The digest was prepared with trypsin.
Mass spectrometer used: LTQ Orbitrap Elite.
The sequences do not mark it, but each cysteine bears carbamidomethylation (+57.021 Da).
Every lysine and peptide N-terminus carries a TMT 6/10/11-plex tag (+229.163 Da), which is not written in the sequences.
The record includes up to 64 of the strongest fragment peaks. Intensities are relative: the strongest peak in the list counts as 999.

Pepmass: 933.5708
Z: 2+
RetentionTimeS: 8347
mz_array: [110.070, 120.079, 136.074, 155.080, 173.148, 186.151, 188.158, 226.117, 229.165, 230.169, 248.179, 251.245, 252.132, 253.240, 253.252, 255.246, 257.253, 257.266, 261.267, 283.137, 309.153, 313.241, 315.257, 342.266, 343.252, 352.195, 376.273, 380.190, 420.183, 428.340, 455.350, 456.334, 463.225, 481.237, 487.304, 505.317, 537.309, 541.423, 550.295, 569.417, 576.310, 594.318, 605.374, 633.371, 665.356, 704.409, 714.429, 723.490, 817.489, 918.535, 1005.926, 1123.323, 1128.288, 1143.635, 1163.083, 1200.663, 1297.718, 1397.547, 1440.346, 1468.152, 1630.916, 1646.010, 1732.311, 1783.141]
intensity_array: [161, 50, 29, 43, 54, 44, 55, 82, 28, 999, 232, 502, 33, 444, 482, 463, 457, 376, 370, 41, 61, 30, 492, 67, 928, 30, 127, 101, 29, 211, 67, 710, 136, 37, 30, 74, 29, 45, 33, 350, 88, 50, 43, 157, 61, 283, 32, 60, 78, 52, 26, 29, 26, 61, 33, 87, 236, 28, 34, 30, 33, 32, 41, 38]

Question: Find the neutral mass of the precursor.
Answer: Subtract 1.00728 from the m/z and multiply the result by 2: 1865.127 Da.

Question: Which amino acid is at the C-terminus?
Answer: Lysine [K].

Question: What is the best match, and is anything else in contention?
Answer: IILPGPQTIAQEK
Assignment confidence: firm, 99%

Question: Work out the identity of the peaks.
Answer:
  230.169 tag ion
  343.252 b1
  456.334 b2
  315.257 a1
  569.417 b3
  704.409 y4
  1297.718 y10
  428.340 a2
  633.371 y3
  376.273 y1
  380.190 int. PGPQ
  1200.663 y9
  817.489 y5
  505.317 y2
  1143.635 y8
  723.490 b5
  918.535 y6
  594.318 int. PGPQTI
  541.423 a3
  283.137 int. GPQ
  481.237 int. PGPQT
  252.132 int. PGP
  487.304 y2-H2O

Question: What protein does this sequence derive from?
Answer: Thymosin beta (MGAL_10B004180, A0A8B6DGC1), residues 73 to 85.

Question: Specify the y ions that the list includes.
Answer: y1, y2, y3, y4, y5, y6, y8, y9 and y10.